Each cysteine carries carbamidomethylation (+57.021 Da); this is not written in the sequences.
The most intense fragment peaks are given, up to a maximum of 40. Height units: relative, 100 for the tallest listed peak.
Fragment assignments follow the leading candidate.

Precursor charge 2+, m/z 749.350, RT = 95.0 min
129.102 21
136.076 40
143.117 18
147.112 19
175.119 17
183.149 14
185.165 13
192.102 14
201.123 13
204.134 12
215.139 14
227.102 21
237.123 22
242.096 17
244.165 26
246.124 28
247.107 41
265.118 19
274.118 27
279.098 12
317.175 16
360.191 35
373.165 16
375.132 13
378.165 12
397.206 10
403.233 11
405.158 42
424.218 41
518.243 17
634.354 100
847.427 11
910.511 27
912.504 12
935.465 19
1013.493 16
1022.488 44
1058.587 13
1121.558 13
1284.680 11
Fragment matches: 129.102: y1-H2O, 147.112: y1, 244.165: y2, 246.124: a2, 274.118: b2, 424.218: y7^2+, 847.427: y7
Suggested sequence: SWFTEIDLM[+15.9949]DPK
Probability: 0.90
PTMs: oxidation on M9
Formula: C68H100N14O22S
Calculated monoisotopic mass: 1496.6857 Da
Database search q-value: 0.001
From protein: SCP domain-containing protein (g.14591, A0A1B6GJA4)
Location: 167-178
Order not fixed by the main ion series: S1-W2, F3-E5, I6-D10
Looks chimeric with: YTLVSWDPIGYGK, charge 2, m/z 749.88; its peaks: 204.134: y2, 265.118: b2, 634.354: y6, 935.465: y8, 1022.488: y9, 1121.558: y10

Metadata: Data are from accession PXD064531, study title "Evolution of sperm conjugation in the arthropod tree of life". The proteins underwent trypsin digestion. Mass spectrometer: Orbitrap Fusion Lumos.